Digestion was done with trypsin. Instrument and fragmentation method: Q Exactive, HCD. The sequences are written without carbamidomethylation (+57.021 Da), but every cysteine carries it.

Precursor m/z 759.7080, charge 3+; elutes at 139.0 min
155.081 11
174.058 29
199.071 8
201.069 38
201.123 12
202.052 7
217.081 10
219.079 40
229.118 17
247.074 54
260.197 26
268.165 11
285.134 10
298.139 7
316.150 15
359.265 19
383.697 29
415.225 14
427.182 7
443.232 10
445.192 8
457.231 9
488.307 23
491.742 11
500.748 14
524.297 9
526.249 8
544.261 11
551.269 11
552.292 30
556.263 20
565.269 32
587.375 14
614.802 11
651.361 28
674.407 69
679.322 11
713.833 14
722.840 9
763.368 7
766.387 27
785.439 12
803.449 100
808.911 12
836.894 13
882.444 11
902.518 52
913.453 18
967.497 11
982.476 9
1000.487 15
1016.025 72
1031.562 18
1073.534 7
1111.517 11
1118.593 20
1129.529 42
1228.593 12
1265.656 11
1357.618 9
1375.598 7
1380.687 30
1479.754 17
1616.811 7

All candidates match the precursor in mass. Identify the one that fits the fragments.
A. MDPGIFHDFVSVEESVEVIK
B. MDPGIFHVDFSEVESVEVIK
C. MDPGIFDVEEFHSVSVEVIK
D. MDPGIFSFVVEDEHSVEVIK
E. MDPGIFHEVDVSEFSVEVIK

The answer is B. Matched b and y ions: 16 for A, 20 for B, 12 for C, 12 for D and 13 for E.

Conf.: 99%
Peak labels: 260.197 is y2, 359.265 is y3, 488.307 is y4, 587.375 is y5, 674.407 is y6, 803.449 is y7, 902.518 is y8, 1031.562 is y9, 1118.593 is y10, 1265.656 is y11, 1380.687 is y12, 1479.754 is y13, 1616.811 is y14, 808.911 is y14++, 882.444 is y15++, 967.497 is y17++, 1016.025 is y18++, 1073.534 is y19++, 247.074 is b2, 1375.598 is b12, 785.439 is y7-H2O, 219.079 is a2, 155.081 is internal-PG, 199.071 is internal-SE-H2O, 201.123 is internal-EV-CO, 217.081 is internal-SE, 229.118 is internal-EV, 268.165 is internal-PGI, 285.134 is internal-FH, 298.139 is internal-SEV-H2O, 316.150 is internal-SEV, 445.192 is internal-SEVE, 552.292 is internal-PGIFH, 651.361 is internal-PGIFHV